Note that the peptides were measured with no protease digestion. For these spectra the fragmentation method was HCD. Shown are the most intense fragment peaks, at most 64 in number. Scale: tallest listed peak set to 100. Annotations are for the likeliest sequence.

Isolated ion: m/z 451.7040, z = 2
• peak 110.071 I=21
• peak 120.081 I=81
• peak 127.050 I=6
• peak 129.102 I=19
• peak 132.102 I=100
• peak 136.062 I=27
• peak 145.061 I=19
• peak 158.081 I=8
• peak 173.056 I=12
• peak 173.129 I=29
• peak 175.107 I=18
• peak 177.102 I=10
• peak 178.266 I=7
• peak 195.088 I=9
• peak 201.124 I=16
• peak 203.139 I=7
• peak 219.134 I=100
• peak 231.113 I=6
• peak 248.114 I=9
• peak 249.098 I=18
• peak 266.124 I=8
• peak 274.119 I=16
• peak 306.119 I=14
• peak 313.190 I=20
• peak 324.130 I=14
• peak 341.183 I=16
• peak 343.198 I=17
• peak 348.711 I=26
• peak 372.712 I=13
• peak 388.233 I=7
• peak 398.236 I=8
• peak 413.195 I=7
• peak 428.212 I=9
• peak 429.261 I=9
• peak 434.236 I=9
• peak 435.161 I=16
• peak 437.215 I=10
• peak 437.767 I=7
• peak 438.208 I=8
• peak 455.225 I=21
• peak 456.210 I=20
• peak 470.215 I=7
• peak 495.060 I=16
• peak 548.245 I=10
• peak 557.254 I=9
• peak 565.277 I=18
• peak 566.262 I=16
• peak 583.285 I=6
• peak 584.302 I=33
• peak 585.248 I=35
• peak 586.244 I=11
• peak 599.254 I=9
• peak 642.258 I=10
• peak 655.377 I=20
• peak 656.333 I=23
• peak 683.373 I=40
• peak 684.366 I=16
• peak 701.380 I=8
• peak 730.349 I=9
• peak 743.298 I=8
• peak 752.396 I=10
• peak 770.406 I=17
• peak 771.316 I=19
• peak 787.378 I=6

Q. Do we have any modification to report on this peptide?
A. No modification to report.

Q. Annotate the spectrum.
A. 132.10 y_1 +L | 455.23 y_4 +HGE | 583.29 y_5 +Q | 730.35 y_6 +F | 787.38 y_7 +G | 173.06 b_2 +DG | 585.25 b_5 +FQH | 642.26 b_6 +G | 771.32 b_7 +E | 437.22 y_4-H2O | 565.28 y_5-H2O | 566.26 y_5-NH3 | 145.06 a_2 | 306.12 internal HGE-H2O | 324.13 internal HGE | 413.20 internal FQH | 470.22 internal GFQH | 110.07 imm(H) | 120.08 imm(F)

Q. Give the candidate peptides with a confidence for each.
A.
1. DGFQHGEL | 0.98

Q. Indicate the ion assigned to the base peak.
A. The peak at m/z 132.102 comes from y_1, that is, the last residue (L), charge 1+.

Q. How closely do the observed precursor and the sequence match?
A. The deviation from the calculated m/z of 451.7038 is +0.5 ppm.

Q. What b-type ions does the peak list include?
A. b2, b5, b6 and b7.

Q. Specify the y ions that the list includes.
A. y1, y4, y5, y6 and y7.